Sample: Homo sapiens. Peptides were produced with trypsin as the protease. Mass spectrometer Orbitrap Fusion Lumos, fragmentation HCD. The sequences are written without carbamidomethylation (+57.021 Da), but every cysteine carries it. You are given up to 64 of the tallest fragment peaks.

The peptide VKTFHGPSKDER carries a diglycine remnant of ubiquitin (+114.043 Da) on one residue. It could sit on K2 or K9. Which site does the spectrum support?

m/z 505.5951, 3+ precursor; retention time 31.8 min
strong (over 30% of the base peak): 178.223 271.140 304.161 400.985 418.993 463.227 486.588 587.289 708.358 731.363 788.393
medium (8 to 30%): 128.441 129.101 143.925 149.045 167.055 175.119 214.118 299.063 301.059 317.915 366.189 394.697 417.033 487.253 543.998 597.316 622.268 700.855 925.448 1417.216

The site is K2, and the peptide is written VK[+114.0429]TFHGPSKDER. Localization to K2 is in line with y8²⁺ at 463.227, y10²⁺ at 587.289 and y7 at 788.393; localization to K9 is not.

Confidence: confident
Fragment assignments: y1 175.119, y2 304.161, y6²⁺ 366.189, y7²⁺ 394.697, y8²⁺ 463.227, y10²⁺ 587.289, b10-H2O²⁺ 597.316, y11²⁺ 708.358, y6 731.363, y7 788.393, y8 925.448